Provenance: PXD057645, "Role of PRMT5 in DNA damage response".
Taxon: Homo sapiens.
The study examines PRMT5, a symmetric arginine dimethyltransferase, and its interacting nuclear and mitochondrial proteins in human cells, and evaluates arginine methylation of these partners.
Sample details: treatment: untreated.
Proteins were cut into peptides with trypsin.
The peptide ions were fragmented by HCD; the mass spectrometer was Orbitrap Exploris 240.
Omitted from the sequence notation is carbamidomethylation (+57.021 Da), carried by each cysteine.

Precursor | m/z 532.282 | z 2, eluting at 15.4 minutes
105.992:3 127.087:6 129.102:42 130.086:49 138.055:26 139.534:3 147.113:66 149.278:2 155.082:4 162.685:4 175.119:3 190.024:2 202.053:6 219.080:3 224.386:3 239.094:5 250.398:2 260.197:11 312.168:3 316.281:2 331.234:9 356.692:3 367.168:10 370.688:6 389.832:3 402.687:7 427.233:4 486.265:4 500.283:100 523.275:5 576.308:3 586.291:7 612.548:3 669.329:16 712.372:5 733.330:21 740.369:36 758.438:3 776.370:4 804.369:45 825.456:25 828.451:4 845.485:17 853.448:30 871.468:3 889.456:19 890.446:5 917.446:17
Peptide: AM(+15.99)SARAEAIK
Match probability: 99%
Lower-ranked matches: -
Mods: oxidation on M2
Molecular formula: C43H78N14O15S
Explained intensity: 78%
Cleavages seen: 4 of 9
Protein match: Large ribosomal subunit protein eL29 (RPL29, P47914)
Taxon: Homo sapiens
Explained peaks: 500.283 [prec-CH4SO^2]; 147.113 [y1]; 130.086 [y1-NH3]; 804.369 [b8]; 129.102 [y1-H2O]; 740.369 [b8-CH4SO]; 853.448 [b9-CH4SO]; 733.330 [b7]; 889.456 [a9]; 917.446 [b9]; 845.485 [y8]; 669.329 [b7-CH4SO]; 260.197 [y2]; 367.168 [b7^2]; 331.234 [y3]; 402.687 [b8^2]; 523.275 [prec-H2O^2]; 828.451 [y8-NH3]; 776.370 [a8]; 155.082 [b2-CH4SO]; 219.080 [b2]